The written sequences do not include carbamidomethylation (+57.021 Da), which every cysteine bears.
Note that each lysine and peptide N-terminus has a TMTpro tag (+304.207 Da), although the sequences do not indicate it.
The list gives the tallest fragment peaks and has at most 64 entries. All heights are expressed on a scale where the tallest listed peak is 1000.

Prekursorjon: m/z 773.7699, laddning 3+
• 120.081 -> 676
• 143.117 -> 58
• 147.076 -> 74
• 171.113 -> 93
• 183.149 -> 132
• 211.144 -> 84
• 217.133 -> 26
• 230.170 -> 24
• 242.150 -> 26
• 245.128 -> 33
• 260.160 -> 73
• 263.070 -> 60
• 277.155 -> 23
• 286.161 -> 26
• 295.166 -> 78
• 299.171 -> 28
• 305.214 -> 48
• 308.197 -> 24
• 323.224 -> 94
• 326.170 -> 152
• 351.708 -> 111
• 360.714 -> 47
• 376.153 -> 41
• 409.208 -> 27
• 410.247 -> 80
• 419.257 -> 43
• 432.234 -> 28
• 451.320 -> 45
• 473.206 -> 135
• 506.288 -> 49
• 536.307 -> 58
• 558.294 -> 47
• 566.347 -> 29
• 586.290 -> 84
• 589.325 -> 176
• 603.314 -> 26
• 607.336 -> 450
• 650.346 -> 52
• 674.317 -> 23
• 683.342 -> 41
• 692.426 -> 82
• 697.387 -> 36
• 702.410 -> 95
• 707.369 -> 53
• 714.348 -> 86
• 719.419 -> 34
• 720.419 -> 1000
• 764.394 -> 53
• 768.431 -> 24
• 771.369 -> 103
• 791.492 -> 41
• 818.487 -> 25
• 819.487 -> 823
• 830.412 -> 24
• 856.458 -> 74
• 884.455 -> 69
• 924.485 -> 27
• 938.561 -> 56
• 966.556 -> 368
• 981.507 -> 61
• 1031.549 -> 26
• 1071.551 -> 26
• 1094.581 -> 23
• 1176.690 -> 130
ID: NSTIVFPLPIDM[Oxidation]LQGIIGA
Certainty: 75%
Alternatives: NSTIVFPLP[Oxidation]IDMLQGIIGA [20%]
Too few site-determining ions to place the modification firmly.
Species: Homo sapiens; Neutral mass: 2318.288 Da
Labelled peaks, assuming the first: 147.076 y2, 260.160 y3, 419.257 b1, 506.288 b2, 607.336 b3, 720.419 b4, 819.487 b5, 966.556 b6, 1176.690 b8, 242.150 y3-H2O, 589.325 b3-H2O, 702.410 b4-H2O, 692.426 a4, 791.492 a5, 938.561 a6, 143.117 internal GI-CO, 171.113 internal GI, 183.149 internal PL-CO, 211.144 internal PL, 217.133 internal FP-CO, 245.128 internal FP, 263.070 internal DM[Oxidation], 299.171 internal LQG, 308.197 internal PLP, 326.170 internal PID, 376.153 internal IDM[Oxidation], 473.206 internal PIDM[Oxidation], 536.307 internal PLPID, 586.290 internal PIDM[Oxidation]L, 683.342 internal PLPIDM[Oxidation], 714.348 internal PIDM[Oxidation]LQ, 120.081 F immonium, 305.214 intact tag

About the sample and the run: Sample organism: Homo sapiens. Proteins were subjected to digestion with trypsin. Instrument and fragmentation method: Orbitrap Exploris 480, HCD.